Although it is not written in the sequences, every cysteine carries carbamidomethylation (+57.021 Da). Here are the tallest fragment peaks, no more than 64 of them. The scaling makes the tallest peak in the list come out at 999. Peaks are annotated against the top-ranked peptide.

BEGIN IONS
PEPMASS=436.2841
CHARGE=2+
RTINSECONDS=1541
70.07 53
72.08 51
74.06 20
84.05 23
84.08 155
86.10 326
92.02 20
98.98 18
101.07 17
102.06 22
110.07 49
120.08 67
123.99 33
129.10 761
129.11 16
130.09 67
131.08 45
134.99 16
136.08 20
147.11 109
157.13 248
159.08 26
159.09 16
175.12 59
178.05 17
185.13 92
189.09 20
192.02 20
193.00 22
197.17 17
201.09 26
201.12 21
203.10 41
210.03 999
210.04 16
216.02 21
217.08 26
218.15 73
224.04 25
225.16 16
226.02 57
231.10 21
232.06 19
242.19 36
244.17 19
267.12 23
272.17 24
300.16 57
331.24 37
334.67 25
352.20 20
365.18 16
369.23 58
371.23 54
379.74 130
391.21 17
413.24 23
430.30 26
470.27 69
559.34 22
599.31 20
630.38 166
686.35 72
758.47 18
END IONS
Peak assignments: {"y1 +K": 147.11, "y2 +A": 218.15, "y3 +L": 331.24, "y4 +V": 430.30, "y5 +E": 559.34, "y6 +A": 630.38, "y7 +K": 758.47, "y7(2+)": 379.74, "b2 +LK": 242.19, "y1-18": 129.10, "y1-17": 130.09, "y2-17": 201.12, "y7-17(2+)": 371.23, "b2-17": 225.16, "int. AEV": 300.16, "int. AEVL": 413.24, "imm V": 72.08, "imm E-18": 84.05, "imm K-17": 84.08, "imm L/I": 86.10, "imm E": 102.06}
Proposed peptide: LKAEVLAK (99%)
Chemical formula: C40H74N10O11
Theoretical neutral mass: 870.5539 Da
Mass error: -0.2 ppm
Intensity explained: 46%
Bonds covered: 7 of 7
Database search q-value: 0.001
Protein: RxLR effector protein (Esi_0022_0100, D8LIG5)

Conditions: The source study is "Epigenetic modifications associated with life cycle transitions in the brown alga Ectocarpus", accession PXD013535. Sample organism: Ectocarpus siliculosus. Sample conditions: strain: Ec32; material: histones from isolated nuclei; extract: acid-extracted histones, SDS-PAGE gel band, protease digest. The protease used was trypsin. Instrument: Q Exactive HF-X, HCD.